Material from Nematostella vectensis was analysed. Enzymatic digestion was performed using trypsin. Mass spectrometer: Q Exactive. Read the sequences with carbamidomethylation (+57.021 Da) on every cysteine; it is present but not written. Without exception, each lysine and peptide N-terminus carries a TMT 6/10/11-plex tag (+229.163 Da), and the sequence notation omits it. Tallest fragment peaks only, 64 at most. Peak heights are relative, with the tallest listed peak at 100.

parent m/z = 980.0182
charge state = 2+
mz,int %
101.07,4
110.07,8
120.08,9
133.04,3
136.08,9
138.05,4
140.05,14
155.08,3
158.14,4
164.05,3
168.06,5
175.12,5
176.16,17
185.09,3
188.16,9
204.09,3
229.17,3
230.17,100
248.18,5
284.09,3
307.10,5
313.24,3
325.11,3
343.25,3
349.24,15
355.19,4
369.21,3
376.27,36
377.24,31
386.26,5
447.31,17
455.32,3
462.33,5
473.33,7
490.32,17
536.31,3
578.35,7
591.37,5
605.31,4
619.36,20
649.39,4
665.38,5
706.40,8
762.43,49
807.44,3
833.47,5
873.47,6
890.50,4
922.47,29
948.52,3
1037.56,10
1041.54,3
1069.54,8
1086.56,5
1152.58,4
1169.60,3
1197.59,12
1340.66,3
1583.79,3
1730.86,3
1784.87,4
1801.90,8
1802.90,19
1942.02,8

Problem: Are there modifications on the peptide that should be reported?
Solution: Negative.

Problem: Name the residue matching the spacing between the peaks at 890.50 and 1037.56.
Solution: A residue mass of 147.07, that of phenylalanine (F), matches the observed gap of 147.06.

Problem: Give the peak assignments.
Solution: 376.27 [y1 +K] | 447.31 [y2 +A] | 578.35 [y3 +M] | 665.38 [y4 +S] | 762.43 [y5 +P] | 890.50 [y6 +Q] | 1037.56 [y7 +F] | 1152.58 [y8 +D] | 1340.66 [y10 +ST] | 377.24 [b1 +F] | 490.32 [b2 +L] | 619.36 [b3 +E] | 706.40 [b4 +S] | 807.44 [b5 +T] | 922.47 [b6 +D] | 1069.54 [b7 +F] | 1197.59 [b8 +Q] | 873.47 [y6-NH3] | 349.24 [a1] | 462.33 [a2] | 591.37 [a3] | 1041.54 [a7] | 1169.60 [a8] | 185.09 [internal PS] | 101.07 [immonium Q] | 120.08 [immonium F] | 230.17 [whole tag]

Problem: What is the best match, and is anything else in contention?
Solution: FLESTDFQPSMAK
Certainty: near certain

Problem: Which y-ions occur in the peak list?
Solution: y1, y2, y3, y4, y5, y6, y7, y8 and y10.

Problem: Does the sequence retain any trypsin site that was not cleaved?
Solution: There are none.

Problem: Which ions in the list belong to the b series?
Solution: b1, b2, b3, b4, b5, b6, b7 and b8.